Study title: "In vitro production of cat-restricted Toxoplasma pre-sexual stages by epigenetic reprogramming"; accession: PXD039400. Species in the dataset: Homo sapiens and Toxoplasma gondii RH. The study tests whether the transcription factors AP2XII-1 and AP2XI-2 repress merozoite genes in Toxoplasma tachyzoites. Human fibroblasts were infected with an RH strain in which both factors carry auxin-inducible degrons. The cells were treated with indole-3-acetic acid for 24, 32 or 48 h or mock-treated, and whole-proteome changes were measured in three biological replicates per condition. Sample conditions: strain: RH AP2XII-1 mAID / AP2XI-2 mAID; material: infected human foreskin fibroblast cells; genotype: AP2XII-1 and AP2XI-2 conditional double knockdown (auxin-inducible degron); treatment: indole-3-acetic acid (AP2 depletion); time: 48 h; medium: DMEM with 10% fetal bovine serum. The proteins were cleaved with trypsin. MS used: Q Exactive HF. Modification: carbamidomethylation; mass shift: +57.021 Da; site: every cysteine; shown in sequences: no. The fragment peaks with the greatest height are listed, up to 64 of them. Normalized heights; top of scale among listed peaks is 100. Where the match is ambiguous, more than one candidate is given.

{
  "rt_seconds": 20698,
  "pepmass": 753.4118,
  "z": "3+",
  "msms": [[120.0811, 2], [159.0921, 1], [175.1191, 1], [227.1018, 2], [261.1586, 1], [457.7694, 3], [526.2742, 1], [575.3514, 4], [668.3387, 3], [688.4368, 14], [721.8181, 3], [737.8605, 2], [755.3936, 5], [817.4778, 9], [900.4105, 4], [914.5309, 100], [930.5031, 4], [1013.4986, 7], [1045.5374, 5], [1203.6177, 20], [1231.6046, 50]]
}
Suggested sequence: WVDVRDELFAIPELSTVLR
Confidence: high
Modifications: none
Formula: C104H164N26O30
Precursor mass error: +1.3 ppm
Explained intensity: 89%
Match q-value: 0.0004
Protein match: Formin binding protein, putative (BN1205_107680, A0A125YQ81)
Neutral mass: 2257.214 Da
Order not fixed by the main ion series: W1-L8, F9-A10, S15-L18
Annotation: y1 (175.12) | y5 (575.35) | y6 (688.44) | y7 (817.48) | y8 (914.53) | y8^2 (457.77) | b8 (1013.50) | b10 (1231.60) | a10 (1203.62) | int(PE) (227.10) | int(LF) (261.16) | imm(F) (120.08) | imm(W) (159.09)